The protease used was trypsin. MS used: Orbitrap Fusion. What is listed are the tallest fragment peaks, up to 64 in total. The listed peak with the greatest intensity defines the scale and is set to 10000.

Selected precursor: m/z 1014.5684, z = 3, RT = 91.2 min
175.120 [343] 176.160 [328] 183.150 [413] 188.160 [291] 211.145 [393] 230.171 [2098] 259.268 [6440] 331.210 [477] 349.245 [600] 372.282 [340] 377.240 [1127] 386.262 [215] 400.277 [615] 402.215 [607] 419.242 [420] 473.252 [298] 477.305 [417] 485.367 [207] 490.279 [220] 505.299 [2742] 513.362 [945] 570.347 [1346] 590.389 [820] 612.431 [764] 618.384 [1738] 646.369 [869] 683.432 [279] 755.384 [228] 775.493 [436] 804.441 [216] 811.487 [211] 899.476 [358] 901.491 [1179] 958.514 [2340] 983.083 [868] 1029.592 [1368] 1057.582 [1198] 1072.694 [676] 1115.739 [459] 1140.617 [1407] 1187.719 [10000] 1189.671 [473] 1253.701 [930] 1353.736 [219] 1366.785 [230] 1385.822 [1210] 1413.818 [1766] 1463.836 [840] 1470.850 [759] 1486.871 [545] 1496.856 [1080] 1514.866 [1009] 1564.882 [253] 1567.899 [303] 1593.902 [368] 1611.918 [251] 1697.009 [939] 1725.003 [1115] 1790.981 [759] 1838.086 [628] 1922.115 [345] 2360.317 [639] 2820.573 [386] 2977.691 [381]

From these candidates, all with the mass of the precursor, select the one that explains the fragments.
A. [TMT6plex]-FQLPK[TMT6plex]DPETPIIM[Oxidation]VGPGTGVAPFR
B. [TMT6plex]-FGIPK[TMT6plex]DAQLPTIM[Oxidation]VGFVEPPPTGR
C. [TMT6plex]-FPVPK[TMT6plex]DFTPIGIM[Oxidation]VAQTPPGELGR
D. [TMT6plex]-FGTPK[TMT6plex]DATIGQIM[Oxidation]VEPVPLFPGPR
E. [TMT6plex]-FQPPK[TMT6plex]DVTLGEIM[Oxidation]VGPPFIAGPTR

Candidate A.

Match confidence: 99%
Fragment assignments:
y1	175.120
internal LP-CO	183.150
internal LP	211.145
cleaved tag	230.171
a1	349.245
b1	377.240
y3-NH3	402.215
y3	419.242
y4-NH3	473.252
a2	477.305
y4	490.279
b2	505.299
internal PK[TMT6plex]D	570.347
a3	590.389
b3	618.384
y6	646.369
internal LPK[TMT6plex]D	683.432
y8	804.441
y9	901.491
y10	958.514
y11	1057.582
b5	1072.694
y12-CH4SO	1140.617
b6	1187.719
b18-H2O^2	1189.671
y13-CH4SO	1253.701
y14-CH4SO	1366.785
a8	1385.822
b8	1413.818
y15-CH4SO	1463.836
a9	1486.871
b9-H2O	1496.856
b9	1514.866
y16-CH4SO	1564.882
b10-H2O	1593.902
b10	1611.918
a11	1697.009
b11	1725.003
y18-CH4SO	1790.981
b12	1838.086
y21-CH4SO	2360.317